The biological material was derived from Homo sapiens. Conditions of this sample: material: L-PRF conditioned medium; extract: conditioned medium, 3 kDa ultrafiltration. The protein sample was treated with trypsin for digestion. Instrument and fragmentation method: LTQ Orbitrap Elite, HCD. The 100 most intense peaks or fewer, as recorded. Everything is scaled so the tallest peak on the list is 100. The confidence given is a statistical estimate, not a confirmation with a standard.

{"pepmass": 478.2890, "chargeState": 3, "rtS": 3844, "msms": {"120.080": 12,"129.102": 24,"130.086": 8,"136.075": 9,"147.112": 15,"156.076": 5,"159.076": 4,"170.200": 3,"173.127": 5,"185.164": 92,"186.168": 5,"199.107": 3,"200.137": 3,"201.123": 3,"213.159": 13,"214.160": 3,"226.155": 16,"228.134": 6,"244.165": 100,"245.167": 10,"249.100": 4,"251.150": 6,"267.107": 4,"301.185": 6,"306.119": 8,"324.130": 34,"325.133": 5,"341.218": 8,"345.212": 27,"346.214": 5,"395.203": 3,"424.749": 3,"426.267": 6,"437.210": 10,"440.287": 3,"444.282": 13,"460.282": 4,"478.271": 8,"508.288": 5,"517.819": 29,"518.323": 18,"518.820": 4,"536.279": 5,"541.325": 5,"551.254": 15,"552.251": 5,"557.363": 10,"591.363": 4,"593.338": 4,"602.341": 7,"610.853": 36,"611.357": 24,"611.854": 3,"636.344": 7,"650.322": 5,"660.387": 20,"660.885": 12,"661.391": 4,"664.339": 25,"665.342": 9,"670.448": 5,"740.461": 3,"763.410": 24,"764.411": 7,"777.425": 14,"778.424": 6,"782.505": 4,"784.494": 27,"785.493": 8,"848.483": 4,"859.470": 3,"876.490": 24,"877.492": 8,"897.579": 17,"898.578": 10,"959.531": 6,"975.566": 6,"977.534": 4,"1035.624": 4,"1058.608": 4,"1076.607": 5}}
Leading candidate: LVGEHLNIIVTPK (prob. 99%)
Mods: none | Formula: C66H113N17O18 | Monoisotopic mass: 1431.8449 Da | Precursor mass error: +0.2 ppm | Bonds covered: 11 of 12 | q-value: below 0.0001 | Neutral mass: 1431.845 Da | Specificity: one end was not made by the enzyme | Residues whose order the peaks leave open: G3-E4
Assigned peaks: 147.112 = y1, 244.165 = y2, 345.212 = y3, 444.282 = y4, 557.363 = y5, 670.448 = y6, 784.494 = y7, 897.579 = y8, 517.819 = y9++, 610.853 = y11++, 660.387 = y12++, 213.159 = b2, 536.279 = b5, 763.410 = b7, 876.490 = b8, 129.102 = y1-H2O, 130.086 = y1-NH3, 226.155 = y2-H2O, 426.267 = y4-H2O, 440.287 = y8-H2O++, 602.341 = y11-NH3++, 859.470 = b8-NH3, 185.164 = a2, 508.288 = a5, 173.127 = VT-CO internal, 199.107 = TP internal, 200.137 = LN-CO internal, 201.123 = VT internal, 228.134 = LN internal, 249.100 = EH-H2O internal, 251.150 = HL internal, 267.107 = EH internal, 306.119 = GEH-H2O internal, 324.130 = GEH internal, 341.218 = LNI internal, 437.210 = GEHL internal, 186.168 = a2 isotope, 214.160 = b2 isotope, 245.167 = y2 isotope, 325.133 = GEH internal isotope, 346.214 = y3 isotope, 518.323 = y9++ isotope, 611.357 = y11++ isotope, 611.854 = y11++ 2nd isotope, 660.885 = y12++ isotope, 661.391 = y12++ 2nd isotope, 764.411 = b7 isotope, 785.493 = y7 isotope, 877.492 = b8 isotope, 898.578 = y8 isotope